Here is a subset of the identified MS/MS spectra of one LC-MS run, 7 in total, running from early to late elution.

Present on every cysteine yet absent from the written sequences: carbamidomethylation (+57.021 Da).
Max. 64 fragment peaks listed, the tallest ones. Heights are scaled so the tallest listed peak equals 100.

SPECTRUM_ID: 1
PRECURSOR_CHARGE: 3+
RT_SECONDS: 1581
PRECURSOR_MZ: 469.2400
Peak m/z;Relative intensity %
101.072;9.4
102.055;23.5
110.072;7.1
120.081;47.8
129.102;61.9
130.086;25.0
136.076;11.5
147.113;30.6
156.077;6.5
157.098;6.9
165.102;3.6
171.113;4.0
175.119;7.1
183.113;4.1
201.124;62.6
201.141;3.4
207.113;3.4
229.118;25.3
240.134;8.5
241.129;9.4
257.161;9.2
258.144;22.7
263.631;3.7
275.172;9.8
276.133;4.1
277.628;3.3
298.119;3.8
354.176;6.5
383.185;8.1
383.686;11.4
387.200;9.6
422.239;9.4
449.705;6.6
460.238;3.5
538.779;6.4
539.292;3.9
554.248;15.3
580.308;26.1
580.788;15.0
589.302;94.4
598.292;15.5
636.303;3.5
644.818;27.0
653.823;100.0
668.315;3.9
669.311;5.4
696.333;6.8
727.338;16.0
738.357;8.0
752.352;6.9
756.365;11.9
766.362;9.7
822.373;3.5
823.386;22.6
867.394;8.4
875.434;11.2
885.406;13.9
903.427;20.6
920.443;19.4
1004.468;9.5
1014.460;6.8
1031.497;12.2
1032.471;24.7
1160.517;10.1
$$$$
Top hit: VETRPAGDGTFQK
Probability correct: 0.99
PTMs: none; Residues the ladder does not order: G7-D8, G9-T10
Marked peaks: 101.07 immonium Q, 102.06 immonium E, 120.08 immonium F, 129.10 y1-H2O, 130.09 y1-NH3, 147.11 y1, 201.12 a2, 229.12 b2, 257.16 y2-H2O, 258.14 y2-NH3, 275.17 y2, 276.13 int(FQ), 387.20 int(ETR), 422.24 y3, 538.78 y10++, 580.31 y5, 580.79 y11-NH3++, 589.30 y11++, 644.82 y12-H2O++, 653.82 y12++, 752.35 y7, 823.39 y8, 903.43 y9-NH3, 920.44 y9

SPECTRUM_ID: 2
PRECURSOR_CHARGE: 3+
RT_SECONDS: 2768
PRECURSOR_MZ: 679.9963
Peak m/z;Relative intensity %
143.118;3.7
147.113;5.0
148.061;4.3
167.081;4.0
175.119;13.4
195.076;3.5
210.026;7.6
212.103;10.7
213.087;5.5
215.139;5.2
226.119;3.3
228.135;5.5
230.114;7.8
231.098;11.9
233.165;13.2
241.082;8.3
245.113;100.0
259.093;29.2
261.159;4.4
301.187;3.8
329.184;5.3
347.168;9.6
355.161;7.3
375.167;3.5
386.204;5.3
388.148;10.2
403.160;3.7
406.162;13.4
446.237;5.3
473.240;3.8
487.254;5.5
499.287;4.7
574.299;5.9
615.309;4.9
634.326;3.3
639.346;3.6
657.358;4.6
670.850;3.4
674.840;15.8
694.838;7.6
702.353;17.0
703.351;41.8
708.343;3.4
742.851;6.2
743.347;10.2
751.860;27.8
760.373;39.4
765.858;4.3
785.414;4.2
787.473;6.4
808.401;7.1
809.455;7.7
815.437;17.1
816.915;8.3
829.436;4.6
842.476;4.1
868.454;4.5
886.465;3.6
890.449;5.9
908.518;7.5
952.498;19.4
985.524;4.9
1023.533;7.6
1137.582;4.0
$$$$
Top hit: EEFINGPNNAHIQQVGDR
Probability correct: 0.99
PTMs: none; Residues the ladder does not order: P7-N8, G16-D17
Marked peaks: 175.12 y1, 212.10 int(PN), 228.14 int(IN), 231.10 a2, 233.17 int(FI-CO), 241.08 b2-H2O, 259.09 b2, 261.16 int(FI), 347.17 y3, 388.15 b3-H2O, 406.16 b3, 446.24 y4, 574.30 y5, 674.84 y12++, 694.84 y13-NH3++, 702.35 y6, 703.35 y13++, 751.86 y14-NH3++, 760.37 y14++, 808.40 y15-NH3++, 815.44 y7, 816.92 y15++, 890.45 y16++, 952.50 y8, 1023.53 y9, 1137.58 y10

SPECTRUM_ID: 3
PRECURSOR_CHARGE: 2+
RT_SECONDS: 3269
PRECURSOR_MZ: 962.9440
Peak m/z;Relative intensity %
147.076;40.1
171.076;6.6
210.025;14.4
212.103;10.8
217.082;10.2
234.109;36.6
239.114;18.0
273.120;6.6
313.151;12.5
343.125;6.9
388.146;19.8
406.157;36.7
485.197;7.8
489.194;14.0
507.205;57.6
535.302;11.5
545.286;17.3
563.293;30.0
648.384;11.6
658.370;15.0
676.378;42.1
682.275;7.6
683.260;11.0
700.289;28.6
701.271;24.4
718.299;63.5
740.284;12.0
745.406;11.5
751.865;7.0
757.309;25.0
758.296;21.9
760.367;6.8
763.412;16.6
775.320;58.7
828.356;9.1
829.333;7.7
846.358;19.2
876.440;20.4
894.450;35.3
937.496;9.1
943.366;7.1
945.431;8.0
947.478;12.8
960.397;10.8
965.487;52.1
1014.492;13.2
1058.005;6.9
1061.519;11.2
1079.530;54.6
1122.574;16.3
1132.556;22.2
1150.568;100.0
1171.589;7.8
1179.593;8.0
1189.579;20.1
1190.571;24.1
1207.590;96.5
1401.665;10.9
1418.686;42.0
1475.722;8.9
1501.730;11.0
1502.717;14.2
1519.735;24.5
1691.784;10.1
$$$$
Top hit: HTGPGILSMANAGPNTN[+0.9840]GSQ
Probability correct: 0.99
PTMs: deamidation on N17; Residues the ladder does not order: H1-T2, G3-I6, P14-N15, N17-G18
Marked peaks: 147.08 y1, 212.10 int(PN), 217.08 y2-NH3, 234.11 y2, 239.11 b2, 273.12 y3-H2O, 313.15 int(PNT), 388.15 y4-H2O, 406.16 y4, 485.20 int(PNTN[+0.9840]G), 489.19 y5-H2O, 507.21 y5, 535.30 a6, 545.29 b6-H2O, 563.29 b6, 648.38 a7, 658.37 b7-H2O, 676.38 b7, 700.29 y7-H2O, 701.27 y7-NH3, 718.30 y7, 745.41 b8-H2O, 757.31 y8-H2O, 758.30 y8-NH3, 760.37 b16++, 763.41 b8, 775.32 y8, 828.36 y9-H2O, 829.33 y9-NH3, 846.36 y9, 876.44 b9-H2O, 894.45 b9, 937.50 a10, 947.48 b10-H2O, 960.40 y10, 965.49 b10, 1061.52 b11-H2O, 1079.53 b11, 1122.57 a12, 1132.56 b12-H2O, 1150.57 b12, 1179.59 a13, 1189.58 b13-H2O, 1190.57 b13-NH3, 1207.59 b13, 1401.67 b15-NH3, 1418.69 b15, 1501.73 b16-H2O, 1502.72 b16-NH3, 1519.74 b16, 1691.78 b18

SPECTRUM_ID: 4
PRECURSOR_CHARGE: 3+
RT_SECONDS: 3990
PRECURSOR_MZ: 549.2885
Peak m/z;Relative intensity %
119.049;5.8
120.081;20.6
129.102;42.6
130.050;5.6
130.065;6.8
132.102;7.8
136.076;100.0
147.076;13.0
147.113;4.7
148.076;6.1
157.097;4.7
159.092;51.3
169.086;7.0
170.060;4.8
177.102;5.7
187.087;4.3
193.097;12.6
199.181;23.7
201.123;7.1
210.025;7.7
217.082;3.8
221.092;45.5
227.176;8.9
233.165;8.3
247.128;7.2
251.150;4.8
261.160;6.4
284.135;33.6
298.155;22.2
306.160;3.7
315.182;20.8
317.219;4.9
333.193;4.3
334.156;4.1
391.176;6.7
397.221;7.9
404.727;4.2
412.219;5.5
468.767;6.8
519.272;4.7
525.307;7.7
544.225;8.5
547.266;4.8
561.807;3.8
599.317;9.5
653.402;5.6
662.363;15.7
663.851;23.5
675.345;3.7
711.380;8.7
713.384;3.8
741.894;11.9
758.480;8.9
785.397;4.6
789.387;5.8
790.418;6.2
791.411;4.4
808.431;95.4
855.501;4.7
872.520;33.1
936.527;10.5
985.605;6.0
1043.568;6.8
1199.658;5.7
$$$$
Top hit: YGVGFWKPGSGIIHQ
Probability correct: 0.99
PTMs: none; Residues the ladder does not order: G4-F5, G9-I12
Marked peaks: 120.08 immonium F, 129.10 int(GV-CO), 130.05 y1-NH3, 136.08 immonium Y, 147.08 y1, 157.10 int(GV), 159.09 immonium W, 193.10 a2, 199.18 int(II-CO), 221.09 b2, 227.18 int(II), 251.15 int(IH), 284.14 y2, 306.16 int(FW-CO), 315.18 int(WK), 334.16 int(FW), 391.18 int(GFW), 397.22 y3, 412.22 int(PGSGI), 468.77 y9++, 519.27 int(GFWK), 525.31 int(PGSGII), 561.81 y10++, 663.85 y12++, 711.38 y7, 713.38 y13++, 741.89 y14++, 790.42 y8-H2O, 791.41 y8-NH3, 808.43 y8, 936.53 y9

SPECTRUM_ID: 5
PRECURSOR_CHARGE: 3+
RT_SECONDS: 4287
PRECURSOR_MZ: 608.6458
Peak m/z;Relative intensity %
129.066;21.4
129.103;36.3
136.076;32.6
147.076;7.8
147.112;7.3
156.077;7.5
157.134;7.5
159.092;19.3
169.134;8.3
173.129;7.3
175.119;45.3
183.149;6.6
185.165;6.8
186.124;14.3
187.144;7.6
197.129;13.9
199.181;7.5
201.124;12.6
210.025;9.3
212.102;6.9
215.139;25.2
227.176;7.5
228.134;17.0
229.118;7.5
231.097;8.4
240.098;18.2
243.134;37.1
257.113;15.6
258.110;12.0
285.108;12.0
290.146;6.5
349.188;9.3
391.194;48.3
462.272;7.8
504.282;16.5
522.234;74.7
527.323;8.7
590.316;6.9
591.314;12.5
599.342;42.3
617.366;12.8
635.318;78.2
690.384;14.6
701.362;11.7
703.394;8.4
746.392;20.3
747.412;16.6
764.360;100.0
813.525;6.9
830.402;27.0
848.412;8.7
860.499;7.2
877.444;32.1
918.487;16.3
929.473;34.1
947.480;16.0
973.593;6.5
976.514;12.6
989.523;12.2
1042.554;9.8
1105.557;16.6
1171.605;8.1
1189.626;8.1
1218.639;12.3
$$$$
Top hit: EQYGKIEVIEIMTDR
Probability correct: 0.99
PTMs: none; Residues the ladder does not order: E1-Q2, Y3-K5
Marked peaks: 136.08 immonium Y, 175.12 y1, 186.12 int(GK), 201.12 int(EV-CO), 215.14 int(IE-CO), 229.12 int(EV), 240.10 b2-H2O, 243.13 int(IE), 258.11 b2, 290.15 y2, 349.19 int(YGK), 391.19 y3, 462.27 int(YGKI), 522.23 y4, 635.32 y5, 701.36 b6-H2O, 764.36 y6, 830.40 b7-H2O, 848.41 b7, 877.44 y7, 929.47 b8-H2O, 947.48 b8, 976.51 y8, 1042.55 b9-H2O, 1105.56 y9, 1171.61 b10-H2O, 1218.64 y10

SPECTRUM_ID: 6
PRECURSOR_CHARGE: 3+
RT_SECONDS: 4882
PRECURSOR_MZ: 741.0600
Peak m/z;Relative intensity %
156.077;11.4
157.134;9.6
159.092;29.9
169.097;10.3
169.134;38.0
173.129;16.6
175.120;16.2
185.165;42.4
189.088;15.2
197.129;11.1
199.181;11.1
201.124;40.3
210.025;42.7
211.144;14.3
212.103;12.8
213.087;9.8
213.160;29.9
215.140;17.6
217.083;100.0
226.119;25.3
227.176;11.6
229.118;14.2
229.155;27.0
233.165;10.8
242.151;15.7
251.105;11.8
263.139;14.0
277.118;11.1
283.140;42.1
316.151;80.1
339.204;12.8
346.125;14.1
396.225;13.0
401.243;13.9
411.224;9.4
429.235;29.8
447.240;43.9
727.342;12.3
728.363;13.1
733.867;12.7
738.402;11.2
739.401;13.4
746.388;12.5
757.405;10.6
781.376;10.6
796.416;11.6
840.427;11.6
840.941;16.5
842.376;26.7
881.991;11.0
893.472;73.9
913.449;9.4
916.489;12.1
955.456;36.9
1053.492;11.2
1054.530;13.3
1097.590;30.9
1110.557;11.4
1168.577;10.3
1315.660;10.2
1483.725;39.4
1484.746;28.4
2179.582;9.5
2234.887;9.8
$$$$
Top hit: SEVILPVPAFNVIN[+0.9840]GGSHAGNK
Probability correct: 0.98
PTMs: deamidation on N14; Residues the ladder does not order: S1-E2, P6-V7, P8-A9, G15-K22
Marked peaks: 189.09 a2, 217.08 b2, 316.15 b3, 401.24 a4, 411.22 b4-H2O, 429.24 b4, 727.34 y8, 733.87 y15-NH3++, 840.43 y17++, 842.38 y9, 955.46 y10, 1054.53 y11, 1168.58 y12, 1315.66 y13, 1483.73 y15

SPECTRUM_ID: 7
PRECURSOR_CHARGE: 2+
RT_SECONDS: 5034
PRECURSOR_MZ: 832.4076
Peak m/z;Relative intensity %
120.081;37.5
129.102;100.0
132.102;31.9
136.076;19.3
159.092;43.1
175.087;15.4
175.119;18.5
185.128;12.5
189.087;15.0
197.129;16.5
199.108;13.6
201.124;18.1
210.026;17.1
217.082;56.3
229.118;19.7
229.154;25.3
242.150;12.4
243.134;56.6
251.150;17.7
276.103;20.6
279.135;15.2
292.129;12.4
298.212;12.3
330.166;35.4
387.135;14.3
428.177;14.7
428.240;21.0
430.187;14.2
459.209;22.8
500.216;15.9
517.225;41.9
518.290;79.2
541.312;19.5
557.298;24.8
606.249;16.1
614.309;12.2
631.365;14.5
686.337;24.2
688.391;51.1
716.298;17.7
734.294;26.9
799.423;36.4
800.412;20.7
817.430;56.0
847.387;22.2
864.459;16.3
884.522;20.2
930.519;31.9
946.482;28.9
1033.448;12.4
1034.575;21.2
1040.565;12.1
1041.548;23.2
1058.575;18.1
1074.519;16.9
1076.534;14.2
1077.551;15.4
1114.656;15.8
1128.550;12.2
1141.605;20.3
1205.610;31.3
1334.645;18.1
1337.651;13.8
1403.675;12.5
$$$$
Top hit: TDLEM[+15.9949]QIEGLKEEL
Probability correct: 0.99
PTMs: oxidation on M5; Residues the ladder does not order: T1-D2, K11-E12
Marked peaks: 132.10 y1, 189.09 a2, 201.12 int(DL-CO), 217.08 b2, 229.12 int(DL), 242.15 int(QI), 243.13 y2-H2O, 276.10 int(M[+15.9949]Q), 330.17 b3, 459.21 b4, 518.29 y4, 606.25 b5, 631.37 y5, 688.39 y6, 716.30 b6-H2O, 734.29 b6, 799.42 y7-H2O, 800.41 y7-NH3, 817.43 y7, 847.39 b7, 930.52 y8, 1033.45 b9, 1040.57 y9-H2O, 1041.55 y9-NH3, 1058.58 y9, 1141.61 y10-CH4SO, 1205.61 y10, 1334.65 y11, 1403.68 b12

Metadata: Sample source (organism): Homo sapiens. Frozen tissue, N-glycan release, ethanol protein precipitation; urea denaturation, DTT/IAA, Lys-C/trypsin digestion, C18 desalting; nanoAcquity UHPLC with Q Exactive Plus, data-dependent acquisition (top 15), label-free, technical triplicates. Recorded for this sample: material: lung tissue; clinical group: lung adenocarcinoma tumor; method: nanoLC-MS/MS, Q Exactive Plus, data-dependent, label-free. Acquired with HCD fragmentation.